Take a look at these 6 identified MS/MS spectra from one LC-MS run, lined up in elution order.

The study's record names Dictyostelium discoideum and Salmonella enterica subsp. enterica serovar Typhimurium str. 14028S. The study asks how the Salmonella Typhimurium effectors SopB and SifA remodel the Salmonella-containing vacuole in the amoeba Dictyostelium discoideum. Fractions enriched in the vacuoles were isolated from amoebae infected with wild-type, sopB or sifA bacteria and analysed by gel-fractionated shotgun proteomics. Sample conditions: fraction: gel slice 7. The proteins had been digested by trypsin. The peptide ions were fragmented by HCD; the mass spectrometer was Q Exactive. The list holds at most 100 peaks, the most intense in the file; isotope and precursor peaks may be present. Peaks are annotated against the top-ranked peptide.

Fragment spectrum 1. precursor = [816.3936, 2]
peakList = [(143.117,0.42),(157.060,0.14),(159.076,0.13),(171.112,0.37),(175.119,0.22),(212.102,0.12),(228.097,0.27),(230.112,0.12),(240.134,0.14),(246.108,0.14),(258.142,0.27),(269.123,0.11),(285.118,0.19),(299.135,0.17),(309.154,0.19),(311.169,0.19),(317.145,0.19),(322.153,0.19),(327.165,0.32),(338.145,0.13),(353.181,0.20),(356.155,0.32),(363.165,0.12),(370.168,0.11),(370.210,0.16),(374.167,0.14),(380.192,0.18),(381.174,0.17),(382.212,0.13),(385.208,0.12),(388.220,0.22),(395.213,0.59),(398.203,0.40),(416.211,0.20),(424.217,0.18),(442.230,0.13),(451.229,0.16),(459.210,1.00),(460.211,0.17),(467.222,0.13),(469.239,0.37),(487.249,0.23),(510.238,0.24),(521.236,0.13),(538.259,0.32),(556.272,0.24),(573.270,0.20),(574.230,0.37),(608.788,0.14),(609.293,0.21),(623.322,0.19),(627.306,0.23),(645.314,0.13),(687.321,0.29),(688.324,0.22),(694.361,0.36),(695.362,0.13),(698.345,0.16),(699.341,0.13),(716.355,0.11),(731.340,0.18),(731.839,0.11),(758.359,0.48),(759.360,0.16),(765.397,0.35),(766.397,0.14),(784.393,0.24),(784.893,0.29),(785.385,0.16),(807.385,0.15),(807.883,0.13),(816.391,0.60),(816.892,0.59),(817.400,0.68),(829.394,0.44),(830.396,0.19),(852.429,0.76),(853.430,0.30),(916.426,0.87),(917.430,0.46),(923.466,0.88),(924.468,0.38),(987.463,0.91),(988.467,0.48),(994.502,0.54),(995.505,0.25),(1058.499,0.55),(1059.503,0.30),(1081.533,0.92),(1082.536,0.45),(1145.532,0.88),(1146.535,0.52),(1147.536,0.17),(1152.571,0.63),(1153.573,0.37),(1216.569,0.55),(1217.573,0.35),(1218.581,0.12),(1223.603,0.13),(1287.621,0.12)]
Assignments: 143.117: a2, 159.076: internal SA, 171.112: b2, 175.119: y1, 212.102: internal SAA-H2O, 228.097: internal SSA-H2O, 230.112: internal SAA, 240.134: b3-H2O, 246.108: internal SSA, 258.142: b3, 317.145: internal SSAA, 322.153: y2, 327.165: b4-H2O, 388.220: a5, 395.213: y3-CH4SO, 398.203: b5-H2O, 416.211: b5, 459.210: y3, 460.211: y3 13C, 469.239: b6-H2O, 487.249: b6, 510.238: y4-CH4SO, 521.236: y10-NH3^2+, 556.272: b7-H2O, 573.270: y11^2+, 608.788: y12^2+, 623.322: y5-CH4SO, 627.306: b8-H2O, 645.314: b8, 687.321: y5, 688.324: y5 13C, 694.361: y6-CH4SO, 695.362: y6-CH4SO 13C, 698.345: b9-H2O, 699.341: y15-CH4SO^2+, 716.355: b9, 731.340: y15^2+, 731.839: y15^2+ 13C, 758.359: y6, 759.360: y6 13C, 765.397: y7-CH4SO, 766.397: y7-CH4SO 13C, 784.393: p-CH4SO^2+, 784.893: p-CH4SO^2+ 13C, 807.385: p-H2O^2+, 807.883: p-H2O^2+ 13C, 816.391: p^2+, 816.892: p^2+ 13C, 817.400: p^2+ 13C2, 829.394: y7, 830.396: y7 13C, 852.429: y8-CH4SO, 853.430: y8-CH4SO 13C, 916.426: y8, 917.430: y8 13C, 923.466: y9-CH4SO, 924.468: y9-CH4SO 13C, 987.463: y9, 988.467: y9 13C, 994.502: y10-CH4SO, 995.505: y10-CH4SO 13C, 1058.499: y10, 1059.503: y10 13C, 1081.533: y11-CH4SO, 1082.536: y11-CH4SO 13C, 1145.532: y11, 1146.535: y11 13C, 1147.536: y11 13C2, 1152.571: y12-CH4SO, 1153.573: y12-CH4SO 13C, 1216.569: y12, 1217.573: y12 13C, 1218.581: y12 13C2, 1223.603: y13-CH4SO
Possible peptides:
  GLSSAASAASAAIDHM[Oxidation]R, confident

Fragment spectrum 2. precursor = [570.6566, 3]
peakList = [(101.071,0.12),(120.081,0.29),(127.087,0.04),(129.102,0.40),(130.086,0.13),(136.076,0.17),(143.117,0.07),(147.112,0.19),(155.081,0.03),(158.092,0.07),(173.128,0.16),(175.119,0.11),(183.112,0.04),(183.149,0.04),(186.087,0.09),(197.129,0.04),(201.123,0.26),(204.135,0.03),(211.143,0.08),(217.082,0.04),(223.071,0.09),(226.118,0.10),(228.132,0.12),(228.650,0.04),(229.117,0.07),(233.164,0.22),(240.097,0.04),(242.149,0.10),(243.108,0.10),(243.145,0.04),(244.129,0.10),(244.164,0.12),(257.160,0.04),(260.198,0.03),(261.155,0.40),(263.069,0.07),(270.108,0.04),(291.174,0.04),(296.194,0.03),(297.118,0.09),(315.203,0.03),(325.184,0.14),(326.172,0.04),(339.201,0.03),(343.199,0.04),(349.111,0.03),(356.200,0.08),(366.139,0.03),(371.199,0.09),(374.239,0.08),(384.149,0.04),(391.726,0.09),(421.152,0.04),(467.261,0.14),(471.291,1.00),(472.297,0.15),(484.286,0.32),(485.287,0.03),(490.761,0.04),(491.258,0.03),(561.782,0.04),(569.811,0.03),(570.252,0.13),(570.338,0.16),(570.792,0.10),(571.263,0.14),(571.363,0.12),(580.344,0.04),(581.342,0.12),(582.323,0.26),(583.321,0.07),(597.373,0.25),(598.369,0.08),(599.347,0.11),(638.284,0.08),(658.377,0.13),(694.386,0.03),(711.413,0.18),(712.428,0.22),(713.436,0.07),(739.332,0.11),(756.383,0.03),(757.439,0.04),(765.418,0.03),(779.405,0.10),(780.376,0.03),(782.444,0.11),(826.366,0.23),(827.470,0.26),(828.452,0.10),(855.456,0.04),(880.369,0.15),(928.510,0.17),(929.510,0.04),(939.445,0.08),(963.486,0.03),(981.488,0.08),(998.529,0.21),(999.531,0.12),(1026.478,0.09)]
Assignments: 101.071: imm(Q), 129.102: y1-H2O, 130.086: y1-NH3, 147.112: y1, 158.092: internal NA-CO, 183.149: internal PL-CO, 186.087: internal NA, 201.123: internal DI-CO, 211.143: internal PL, 217.082: internal TD, 226.118: b2-NH3, 228.132: internal IN, 229.117: internal DI, 242.149: internal QI, 243.108: internal NQ, 243.145: b2, 244.129: y2-NH3, 261.155: y2, 325.184: internal PLN, 339.201: internal IQP, 371.199: b3, 374.239: y3, 391.726: b7^2+, 467.261: b4-NH3, 471.291: y4, 472.297: y4 13C, 484.286: b4, 485.287: b4 13C, 490.761: b9-H2O^2+, 491.258: b9-H2O^2+ 13C, 580.344: b5-NH3, 582.323: y5-NH3, 583.321: y5-NH3 13C, 597.373: b5, 599.347: y5, 694.386: b6-NH3, 711.413: b6, 712.428: y6, 713.436: y6 13C, 765.418: b7-NH3, 782.444: b7, 827.470: y7, 928.510: y8, 929.510: y8 13C, 981.488: b9-NH3, 998.529: b9, 999.531: b9 13C
Possible peptides:
  KNQIINATDIQPLNK, confident

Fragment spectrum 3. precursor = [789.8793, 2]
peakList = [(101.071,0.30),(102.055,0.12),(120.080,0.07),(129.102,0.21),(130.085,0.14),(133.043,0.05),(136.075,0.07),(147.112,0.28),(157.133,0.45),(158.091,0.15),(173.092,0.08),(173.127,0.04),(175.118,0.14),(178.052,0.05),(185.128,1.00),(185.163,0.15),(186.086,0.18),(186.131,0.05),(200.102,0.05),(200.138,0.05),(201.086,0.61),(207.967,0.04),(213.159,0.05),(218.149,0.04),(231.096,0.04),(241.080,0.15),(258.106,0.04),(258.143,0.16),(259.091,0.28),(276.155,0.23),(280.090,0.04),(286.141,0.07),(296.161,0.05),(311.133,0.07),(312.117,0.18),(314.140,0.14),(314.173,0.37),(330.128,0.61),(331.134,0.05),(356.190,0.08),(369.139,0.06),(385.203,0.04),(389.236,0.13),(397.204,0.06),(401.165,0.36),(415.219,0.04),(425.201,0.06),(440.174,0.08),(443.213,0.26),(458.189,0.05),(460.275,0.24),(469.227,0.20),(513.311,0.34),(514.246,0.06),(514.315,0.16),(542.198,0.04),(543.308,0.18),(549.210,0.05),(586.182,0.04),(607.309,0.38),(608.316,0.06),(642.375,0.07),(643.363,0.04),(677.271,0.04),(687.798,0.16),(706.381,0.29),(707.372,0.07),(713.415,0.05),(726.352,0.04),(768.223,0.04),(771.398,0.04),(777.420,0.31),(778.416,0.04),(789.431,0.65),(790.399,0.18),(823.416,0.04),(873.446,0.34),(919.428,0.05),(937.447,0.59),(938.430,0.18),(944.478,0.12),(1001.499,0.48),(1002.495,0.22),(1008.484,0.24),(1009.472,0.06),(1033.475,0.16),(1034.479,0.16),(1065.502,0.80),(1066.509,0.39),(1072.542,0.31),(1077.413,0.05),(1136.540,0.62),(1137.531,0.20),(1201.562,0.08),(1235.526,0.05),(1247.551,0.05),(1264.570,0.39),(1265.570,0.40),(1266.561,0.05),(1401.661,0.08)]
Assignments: 102.055: imm(E), 129.102: y1-H2O, 130.085: y1-NH3, 133.043: imm(C(cam)), 147.112: y1, 157.133: a2, 173.092: internal AE-CO, 185.128: b2, 186.131: b2 13C, 200.102: internal AGA, 201.086: internal AE, 231.096: internal EE-CO, 241.080: internal EE-H2O, 258.106: internal EAG, 258.143: y2-H2O, 259.091: internal EE, 276.155: y2, 296.161: b3-H2O, 312.117: internal AEE-H2O, 314.173: b3, 330.128: internal AEE, 331.134: internal AEE 13C, 389.236: y3, 401.165: internal AEEA, 415.219: a4, 425.201: b4-H2O, 443.213: b4, 460.275: y4, 469.227: y8^2+, 514.246: b5, 543.308: y5-CH4SO, 607.309: y5, 608.316: y5 13C, 642.375: y6-CH4SO, 706.381: y6, 713.415: y7-CH4SO, 777.420: y7, 778.416: y7 13C, 873.446: y8-CH4SO, 919.428: y8-H2O, 937.447: y8, 944.478: y9-CH4SO, 1001.499: y10-CH4SO, 1002.495: y10-CH4SO 13C, 1008.484: y9, 1065.502: y10, 1066.509: y10 13C, 1072.542: y11-CH4SO, 1136.540: y11, 1265.570: y12, 1401.661: y14-CH4SO
Possible peptides:
  IAEEAGAC[Carbamidomethyl]AVM[Oxidation]ALEK, confident

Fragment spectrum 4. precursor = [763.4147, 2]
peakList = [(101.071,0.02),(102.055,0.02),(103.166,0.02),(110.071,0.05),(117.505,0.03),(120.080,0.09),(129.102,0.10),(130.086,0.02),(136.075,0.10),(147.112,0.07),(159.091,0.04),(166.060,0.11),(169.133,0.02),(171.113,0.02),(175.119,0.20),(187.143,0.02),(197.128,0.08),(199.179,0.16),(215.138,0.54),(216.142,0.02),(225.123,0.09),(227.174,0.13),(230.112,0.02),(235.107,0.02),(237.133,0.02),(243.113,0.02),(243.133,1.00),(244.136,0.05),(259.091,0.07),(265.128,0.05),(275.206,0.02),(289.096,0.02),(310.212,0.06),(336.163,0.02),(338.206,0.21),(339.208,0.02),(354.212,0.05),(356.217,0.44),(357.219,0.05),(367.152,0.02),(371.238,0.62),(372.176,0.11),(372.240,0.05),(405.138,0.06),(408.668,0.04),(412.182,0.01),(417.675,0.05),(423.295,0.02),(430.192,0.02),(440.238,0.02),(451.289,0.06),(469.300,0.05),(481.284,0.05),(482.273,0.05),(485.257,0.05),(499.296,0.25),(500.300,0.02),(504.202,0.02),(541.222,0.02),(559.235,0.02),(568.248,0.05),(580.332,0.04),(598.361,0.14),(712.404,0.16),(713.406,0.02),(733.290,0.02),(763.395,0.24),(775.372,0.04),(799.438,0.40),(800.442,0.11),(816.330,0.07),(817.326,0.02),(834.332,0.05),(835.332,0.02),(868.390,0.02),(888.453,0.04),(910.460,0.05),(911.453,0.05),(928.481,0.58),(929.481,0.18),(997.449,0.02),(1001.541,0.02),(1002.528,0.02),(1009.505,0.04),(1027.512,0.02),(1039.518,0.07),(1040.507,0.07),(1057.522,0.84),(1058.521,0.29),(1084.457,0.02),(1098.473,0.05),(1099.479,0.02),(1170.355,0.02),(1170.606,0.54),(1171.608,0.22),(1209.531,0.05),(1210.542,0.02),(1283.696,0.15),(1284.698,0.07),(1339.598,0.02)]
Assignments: 101.071: imm(Q), 102.055: a1, 169.133: internal PV-CO, 175.119: y1, 197.128: internal PV, 199.179: internal LL-CO, 215.138: a2, 216.142: a2 13C, 225.123: b2-H2O, 227.174: internal LL, 243.133: b2, 244.136: b2 13C, 259.091: internal EE, 338.206: b3-H2O, 339.208: b3-H2O 13C, 354.212: y3-NH3, 356.217: b3, 357.219: b3 13C, 371.238: y3, 372.176: internal LEE, 372.240: y3 13C, 430.192: internal ESNV, 451.289: b4-H2O, 469.300: b4, 481.284: y4-H2O, 482.273: y4-NH3, 485.257: internal LLEE, 499.296: y4, 500.300: y4 13C, 580.332: b5-H2O, 598.361: y5, 712.404: y6, 713.406: y6 13C, 799.438: y7, 800.442: y7 13C, 928.481: y8, 929.481: y8 13C, 1039.518: y9-H2O, 1057.522: y9, 1058.521: y9 13C, 1170.606: y10, 1171.608: y10 13C, 1283.696: y11, 1284.698: y11 13C
Possible peptides:
  ELLLEESNVQPVR, confident

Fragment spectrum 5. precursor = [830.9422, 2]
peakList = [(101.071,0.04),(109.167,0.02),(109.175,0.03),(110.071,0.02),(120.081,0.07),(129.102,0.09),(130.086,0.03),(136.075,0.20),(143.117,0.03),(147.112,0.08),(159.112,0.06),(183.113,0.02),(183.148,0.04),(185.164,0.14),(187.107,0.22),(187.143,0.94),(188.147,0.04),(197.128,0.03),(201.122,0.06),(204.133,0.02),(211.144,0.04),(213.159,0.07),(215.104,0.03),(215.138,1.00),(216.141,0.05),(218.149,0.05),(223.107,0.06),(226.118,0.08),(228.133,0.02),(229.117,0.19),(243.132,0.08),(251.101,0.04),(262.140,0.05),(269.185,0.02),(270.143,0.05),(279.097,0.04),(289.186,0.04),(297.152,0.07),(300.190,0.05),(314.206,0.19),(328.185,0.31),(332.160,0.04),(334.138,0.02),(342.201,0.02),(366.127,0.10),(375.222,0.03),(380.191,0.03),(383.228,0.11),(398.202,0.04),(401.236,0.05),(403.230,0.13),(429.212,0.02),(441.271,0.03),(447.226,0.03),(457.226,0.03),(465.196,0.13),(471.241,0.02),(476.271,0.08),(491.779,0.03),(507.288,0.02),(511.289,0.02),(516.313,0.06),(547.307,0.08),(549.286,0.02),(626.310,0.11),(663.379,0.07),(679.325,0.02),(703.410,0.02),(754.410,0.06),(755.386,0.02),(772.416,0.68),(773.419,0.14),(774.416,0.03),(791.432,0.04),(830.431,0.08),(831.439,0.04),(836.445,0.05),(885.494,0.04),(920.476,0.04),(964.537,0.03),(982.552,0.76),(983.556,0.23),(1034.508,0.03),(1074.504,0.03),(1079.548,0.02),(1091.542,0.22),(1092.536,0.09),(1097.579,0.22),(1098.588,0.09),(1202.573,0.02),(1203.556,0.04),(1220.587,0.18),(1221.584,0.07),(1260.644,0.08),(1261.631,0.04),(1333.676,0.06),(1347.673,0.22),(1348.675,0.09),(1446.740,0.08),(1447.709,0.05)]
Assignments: 101.071: imm(Q), 129.102: y1-H2O, 130.086: y1-NH3, 136.075: imm(Y), 147.112: y1, 159.112: internal VS-CO, 183.148: internal PL-CO, 185.164: internal IV-CO, 187.107: internal VS, 187.143: a2, 188.147: a2 13C, 197.128: b2-H2O, 201.122: internal LD-CO, 211.144: internal PL, 213.159: internal IV, 215.138: b2, 216.141: b2 13C, 223.107: internal SY-CO, 226.118: internal PQ, 229.117: internal LD, 251.101: internal SY, 262.140: y2, 279.097: internal YD, 297.152: internal PQA, 300.190: internal IVS, 314.206: b3, 366.127: internal SYD, 375.222: y3, 383.228: b4-H2O, 398.202: internal PQAT, 401.236: b4, 465.196: internal VSYD, 476.271: y4, 491.779: y9^2+, 507.288: internal PLPQA, 511.289: internal PQATL, 547.307: y5, 626.310: internal PQATLD, 679.325: b6, 754.410: y7-H2O, 755.386: y7-NH3, 772.416: y7, 773.419: y7 13C, 774.416: y7 13C2, 885.494: y8, 964.537: y9-H2O, 982.552: y9, 983.556: y9 13C, 1097.579: y10, 1098.588: y10 13C, 1260.644: y11, 1347.673: y12, 1348.675: y12 13C, 1446.740: y13
Possible peptides:
  TIVSYDPLPQATLDK, confident

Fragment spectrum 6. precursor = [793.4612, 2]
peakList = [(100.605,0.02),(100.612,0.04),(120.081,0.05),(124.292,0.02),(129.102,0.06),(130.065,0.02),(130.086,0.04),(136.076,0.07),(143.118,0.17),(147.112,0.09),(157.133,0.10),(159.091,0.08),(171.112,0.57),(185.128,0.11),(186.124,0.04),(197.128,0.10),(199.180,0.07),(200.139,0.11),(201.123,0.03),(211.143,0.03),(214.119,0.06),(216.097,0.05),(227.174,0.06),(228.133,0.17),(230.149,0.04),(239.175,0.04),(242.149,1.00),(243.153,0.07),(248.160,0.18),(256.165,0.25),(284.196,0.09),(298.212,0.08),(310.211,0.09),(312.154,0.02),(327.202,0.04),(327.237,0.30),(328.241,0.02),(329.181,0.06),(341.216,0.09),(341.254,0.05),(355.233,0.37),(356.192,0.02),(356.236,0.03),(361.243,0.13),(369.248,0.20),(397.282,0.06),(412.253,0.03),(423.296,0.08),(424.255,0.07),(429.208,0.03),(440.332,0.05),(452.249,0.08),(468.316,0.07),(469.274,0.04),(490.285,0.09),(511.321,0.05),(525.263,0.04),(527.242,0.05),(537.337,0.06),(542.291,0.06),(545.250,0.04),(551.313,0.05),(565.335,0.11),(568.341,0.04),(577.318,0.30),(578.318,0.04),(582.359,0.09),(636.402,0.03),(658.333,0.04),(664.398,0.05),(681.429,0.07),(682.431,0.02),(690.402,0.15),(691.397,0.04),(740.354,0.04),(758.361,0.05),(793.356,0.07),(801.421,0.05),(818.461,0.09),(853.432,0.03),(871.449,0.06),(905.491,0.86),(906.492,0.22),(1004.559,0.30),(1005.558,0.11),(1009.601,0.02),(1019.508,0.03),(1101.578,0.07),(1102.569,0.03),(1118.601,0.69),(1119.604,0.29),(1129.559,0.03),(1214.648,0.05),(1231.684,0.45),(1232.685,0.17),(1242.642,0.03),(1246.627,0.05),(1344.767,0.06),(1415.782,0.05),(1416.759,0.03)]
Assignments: 129.102: y1-H2O, 130.086: y1-NH3, 143.118: a2, 147.112: y1, 157.133: internal AL-CO, 171.112: b2, 185.128: internal AL, 186.124: internal NV-CO, 199.180: internal LL-CO, 200.139: internal LN-CO, 201.123: internal IS, 214.119: internal NV, 216.097: internal SQ, 227.174: internal LL, 228.133: internal LN, 230.149: y2-H2O, 242.149: b3, 243.153: b3 13C, 248.160: y2, 256.165: internal AAL, 298.212: internal ALL, 327.202: internal LNV, 327.237: a4, 328.241: a4 13C, 329.181: internal SQI, 341.216: internal LLN, 355.233: b4, 356.236: b4 13C, 361.243: y3, 369.248: internal AALL, 412.253: internal ALLN, 429.208: internal NVSQ, 468.316: b5, 490.285: y4, 565.335: b6-NH3, 577.318: y5, 578.318: y5 13C, 582.359: b6, 664.398: b7-NH3, 681.429: b7, 682.431: b7 13C, 690.402: y6, 818.461: y7, 905.491: y8, 906.492: y8 13C, 1004.559: y9, 1005.558: y9 13C, 1009.601: b10, 1101.578: y10-NH3, 1118.601: y10, 1119.604: y10 13C, 1214.648: y11-NH3, 1231.684: y11, 1232.685: y11 13C, 1344.767: y12
Possible peptides:
  VAALLNVSQISEITK, confident